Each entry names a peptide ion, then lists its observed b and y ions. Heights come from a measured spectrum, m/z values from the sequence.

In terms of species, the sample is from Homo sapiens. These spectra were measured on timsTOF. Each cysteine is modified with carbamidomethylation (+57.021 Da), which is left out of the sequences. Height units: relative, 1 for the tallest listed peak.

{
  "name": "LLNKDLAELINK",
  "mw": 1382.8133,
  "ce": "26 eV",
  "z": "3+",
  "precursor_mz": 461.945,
  "mz_values": [487.324, 522.308, 616.366, 635.872, 687.404, 697.424, 800.488, 897.504, 1043.609],
  "intensity_values": [0.17, 1.00, 0.29, 0.64, 0.22, 0.25, 0.24, 0.23, 0.26],
  "annotation": ["y4", "y9^2+", "y5", "y11^2+", "y6", "b6", "y7", "b8", "y9"]
}

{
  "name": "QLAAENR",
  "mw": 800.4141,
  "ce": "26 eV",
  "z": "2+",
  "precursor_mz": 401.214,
  "mz_values": [289.162, 418.204, 489.242, 513.267, 560.279, 627.310, 673.363],
  "intensity_values": [0.30, 0.27, 1.00, 0.40, 0.25, 0.23, 0.52],
  "annotation": ["y2", "y3", "y4", "b5", "y5", "b6", "y6"]
}

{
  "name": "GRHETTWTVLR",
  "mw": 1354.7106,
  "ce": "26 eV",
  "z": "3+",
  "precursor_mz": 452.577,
  "mz_values": [337.703, 351.189, 387.271, 488.319, 581.279, 674.398, 682.327, 775.446, 868.406],
  "intensity_values": [0.59, 0.55, 0.30, 1.00, 0.27, 0.17, 0.27, 0.57, 0.21],
  "annotation": ["y5^2+", "b3", "y3", "y4", "b5", "y5", "b6", "y6", "b7"]
}

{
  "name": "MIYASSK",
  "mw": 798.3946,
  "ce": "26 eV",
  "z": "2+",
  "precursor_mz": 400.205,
  "mz_values": [147.113, 234.145, 245.132, 321.177, 392.214, 555.277, 566.264, 668.361],
  "intensity_values": [0.15, 0.23, 0.19, 0.41, 0.41, 1.00, 0.20, 0.70],
  "annotation": ["y1", "y2", "b2", "y3", "y4", "y5", "b5", "y6"]
}

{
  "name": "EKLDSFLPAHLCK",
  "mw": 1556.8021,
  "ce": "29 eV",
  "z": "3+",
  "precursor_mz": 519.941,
  "mz_values": [279.147, 287.148, 307.143, 363.192, 371.229, 419.734, 420.228, 486.256, 557.286, 573.288, 594.298, 628.324, 650.840, 706.356, 720.356, 725.376, 833.440, 838.460, 985.529, 1072.561, 1187.588],
  "intensity_values": [0.60, 0.54, 0.51, 0.83, 0.43, 0.69, 0.31, 0.27, 0.41, 0.51, 0.64, 0.51, 0.42, 0.50, 0.48, 1.00, 0.45, 0.19, 0.54, 0.31, 0.27],
  "annotation": ["y4^2+", "b5^2+", "y2", "y6^2+", "b3", "y7^2+", "y3", "b4", "y4", "b5", "y10^2+", "y5", "y11^2+", "b12^2+", "b6", "y6", "b7", "y7", "y8", "y9", "y10"]
}

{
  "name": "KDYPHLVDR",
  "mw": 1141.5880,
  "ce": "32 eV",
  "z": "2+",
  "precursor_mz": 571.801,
  "mz_values": [389.214, 407.193, 502.298, 639.357, 736.410, 899.473, 968.484, 1014.500],
  "intensity_values": [0.51, 0.77, 0.31, 1.00, 0.98, 0.38, 0.47, 0.45],
  "annotation": ["y3", "b3", "y4", "y5", "y6", "y7", "b8", "y8"]
}

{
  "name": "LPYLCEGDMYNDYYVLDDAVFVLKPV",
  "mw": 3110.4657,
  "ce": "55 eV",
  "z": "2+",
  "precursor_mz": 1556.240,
  "mz_values": [343.234, 456.318, 555.386, 647.322, 1102.614, 1477.830, 1634.650],
  "intensity_values": [1.00, 0.46, 0.22, 0.46, 0.15, 0.16, 0.22],
  "annotation": ["y3", "y4", "y5", "b5", "y10", "y13", "b13"]
}

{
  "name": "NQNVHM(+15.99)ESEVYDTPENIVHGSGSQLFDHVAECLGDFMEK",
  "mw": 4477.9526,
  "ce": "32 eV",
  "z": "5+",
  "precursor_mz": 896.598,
  "mz_values": [478.698, 543.219, 592.754, 593.279, 674.285, 726.313, 782.323, 869.357, 956.389, 1085.432, 1184.500, 1391.622],
  "intensity_values": [0.31, 0.57, 1.00, 0.48, 0.22, 0.32, 0.50, 0.23, 0.16, 0.21, 0.11, 0.37],
  "annotation": ["b8^2+", "b9^2+", "b10^2+", "b5", "b11^2+", "y6", "b13^2+", "b7", "b8", "b9", "b10", "b25^2+"]
}

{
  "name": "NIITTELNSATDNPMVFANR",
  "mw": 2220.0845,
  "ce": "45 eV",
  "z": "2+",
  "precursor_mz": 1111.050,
  "mz_values": [341.218, 360.199, 507.267, 606.336, 672.356, 737.376, 834.429, 899.483, 948.472, 986.515, 1057.552, 1158.600, 1322.616, 1387.670, 1436.659],
  "intensity_values": [0.78, 1.00, 0.74, 0.55, 0.66, 0.31, 0.52, 0.70, 0.54, 0.37, 0.71, 0.37, 0.57, 0.70, 0.30],
  "annotation": ["b3", "y3", "y4", "y5", "b6", "y6", "y7", "b8", "y8", "b9", "b10", "b11", "y12", "b13", "y13"]
}